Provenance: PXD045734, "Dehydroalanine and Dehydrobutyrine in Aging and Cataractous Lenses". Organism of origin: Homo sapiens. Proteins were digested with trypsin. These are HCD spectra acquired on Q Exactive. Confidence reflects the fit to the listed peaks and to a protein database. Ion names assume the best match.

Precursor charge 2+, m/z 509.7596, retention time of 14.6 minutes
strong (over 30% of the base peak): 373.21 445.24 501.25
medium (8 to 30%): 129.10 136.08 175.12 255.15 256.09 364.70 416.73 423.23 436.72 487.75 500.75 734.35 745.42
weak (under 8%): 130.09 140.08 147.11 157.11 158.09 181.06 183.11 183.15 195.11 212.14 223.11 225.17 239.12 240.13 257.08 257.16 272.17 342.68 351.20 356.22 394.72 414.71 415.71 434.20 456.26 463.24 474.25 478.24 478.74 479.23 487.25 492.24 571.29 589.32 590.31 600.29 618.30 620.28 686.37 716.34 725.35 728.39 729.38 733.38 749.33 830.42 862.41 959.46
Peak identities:
p-NH3^2: 501.25
p-H2O^2: 500.75
y1: 175.12
y7: 862.41
y1-NH3: 158.09
b5: 571.29
b4: 456.26
y1-H2O: 157.11
y6-H2O: 729.38
Call: RN[Deamidated]LADC[Carbamidomethyl]LR, 55%
Neutral mass: 1017.505 Da